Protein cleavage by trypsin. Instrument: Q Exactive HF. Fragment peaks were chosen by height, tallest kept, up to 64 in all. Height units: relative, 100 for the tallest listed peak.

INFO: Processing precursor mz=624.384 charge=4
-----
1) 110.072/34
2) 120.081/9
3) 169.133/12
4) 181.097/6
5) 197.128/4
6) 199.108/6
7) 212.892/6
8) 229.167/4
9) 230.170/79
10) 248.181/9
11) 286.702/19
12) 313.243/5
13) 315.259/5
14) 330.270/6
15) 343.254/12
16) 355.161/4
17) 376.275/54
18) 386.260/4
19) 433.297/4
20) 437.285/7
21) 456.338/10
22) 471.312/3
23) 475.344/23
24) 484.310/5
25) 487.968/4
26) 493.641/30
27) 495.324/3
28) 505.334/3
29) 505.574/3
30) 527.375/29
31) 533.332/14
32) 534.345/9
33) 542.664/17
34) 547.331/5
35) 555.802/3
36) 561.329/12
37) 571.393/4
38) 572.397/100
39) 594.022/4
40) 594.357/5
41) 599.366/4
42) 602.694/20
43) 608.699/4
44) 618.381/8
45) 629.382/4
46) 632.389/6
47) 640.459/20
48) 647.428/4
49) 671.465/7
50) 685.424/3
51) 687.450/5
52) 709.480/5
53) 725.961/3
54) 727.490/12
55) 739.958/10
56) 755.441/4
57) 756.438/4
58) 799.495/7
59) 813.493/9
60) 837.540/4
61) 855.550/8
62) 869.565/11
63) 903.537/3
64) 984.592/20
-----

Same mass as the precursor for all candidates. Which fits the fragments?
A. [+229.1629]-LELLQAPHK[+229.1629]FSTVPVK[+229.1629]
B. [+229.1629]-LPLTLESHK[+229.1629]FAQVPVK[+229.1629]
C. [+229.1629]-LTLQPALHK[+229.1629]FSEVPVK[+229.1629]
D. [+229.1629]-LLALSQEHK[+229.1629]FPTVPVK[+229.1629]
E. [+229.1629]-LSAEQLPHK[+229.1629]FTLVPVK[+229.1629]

Option D, [+229.1629]-LLALSQEHK[+229.1629]FPTVPVK[+229.1629]. Matched fragment ions of the b and y series: 9 for A, 8 for B, 8 for C, 21 for D and 7 for E.

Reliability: 0.99
Fragment matches: 376.28 = y1, 475.34 = y2, 572.40 = y3, 286.70 = y3++, 671.47 = y4, 869.57 = y6, 687.45 = y8++, 547.33 = y10+++, 343.25 = b1, 456.34 = b2, 527.38 = b3, 640.46 = b4, 727.49 = b5, 855.55 = b6, 984.59 = b7, 561.33 = b8++, 739.96 = b9++, 493.64 = b9+++, 813.49 = b10++, 542.66 = b10+++, 608.70 = b12+++, 709.48 = b5-H2O, 837.54 = b6-H2O, 903.54 = b12-H2O++, 315.26 = a1, 169.13 = internal VP-CO, 181.10 = internal PT-H2O, 197.13 = internal VP, 199.11 = internal PT, 495.32 = internal HK[+229.1629], 505.33 = internal K[+229.1629]F, 110.07 = Imm-H, 120.08 = Imm-F, 230.17 = whole tag
Likely interfering peptide: [+229.1629]-QLFHPEQLITGK[+229.1629], 3+, precursor 623.70. Ions: 433.30 = y2, 471.31 = b2, 534.35 = y3, 618.38 = b3, 647.43 = y4, 755.44 = b4